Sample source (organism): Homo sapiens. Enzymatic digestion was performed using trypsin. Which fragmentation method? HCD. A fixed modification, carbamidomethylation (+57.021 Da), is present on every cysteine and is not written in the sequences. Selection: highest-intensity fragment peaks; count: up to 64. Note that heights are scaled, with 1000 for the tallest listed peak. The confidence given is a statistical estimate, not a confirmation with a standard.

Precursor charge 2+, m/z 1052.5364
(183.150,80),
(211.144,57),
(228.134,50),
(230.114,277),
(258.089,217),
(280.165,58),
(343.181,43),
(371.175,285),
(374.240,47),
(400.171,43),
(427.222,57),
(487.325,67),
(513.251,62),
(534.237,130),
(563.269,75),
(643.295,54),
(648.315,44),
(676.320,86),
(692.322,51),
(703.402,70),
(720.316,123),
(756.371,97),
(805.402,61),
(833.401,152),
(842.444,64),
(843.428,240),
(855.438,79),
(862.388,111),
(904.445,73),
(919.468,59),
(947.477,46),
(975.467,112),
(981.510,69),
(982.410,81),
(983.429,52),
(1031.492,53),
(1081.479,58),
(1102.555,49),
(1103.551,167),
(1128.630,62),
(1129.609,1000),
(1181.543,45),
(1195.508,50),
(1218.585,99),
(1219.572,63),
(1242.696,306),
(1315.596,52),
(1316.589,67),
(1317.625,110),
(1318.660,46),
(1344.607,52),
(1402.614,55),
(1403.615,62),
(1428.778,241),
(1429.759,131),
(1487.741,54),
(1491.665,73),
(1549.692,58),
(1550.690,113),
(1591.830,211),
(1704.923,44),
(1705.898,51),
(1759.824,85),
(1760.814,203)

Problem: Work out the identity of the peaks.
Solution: 371.18 = internal PCI, 374.24 = y3, 400.17 = b4, 427.22 = internal PLTD, 487.33 = y4, 513.25 = b5, 534.24 = internal PCIY, 643.30 = internal PLTDSQ(deam), 648.32 = a6, 676.32 = b6, 703.40 = y6, 720.32 = internal PCIYW, 833.40 = internal PCIYWL, 862.39 = b7, 919.47 = y8, 947.48 = a8, 975.47 = b8, 981.51 = y16 2+, 1129.61 = y10, 1242.70 = y11, 1428.78 = y12, 1591.83 = y13, 1704.92 = y14

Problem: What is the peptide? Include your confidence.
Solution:
  AAPCIYWLPLTDSQ(deam)IVQK: confident

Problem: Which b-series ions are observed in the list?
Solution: b4, b5, b6, b7 and b8.

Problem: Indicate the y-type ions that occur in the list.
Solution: y3, y4, y6, y8, y10, y11, y12, y13, y14 and y16.

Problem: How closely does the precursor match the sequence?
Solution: The m/z calculates to 1052.5428, so the error is -6.1 ppm.

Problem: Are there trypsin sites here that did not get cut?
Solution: None present.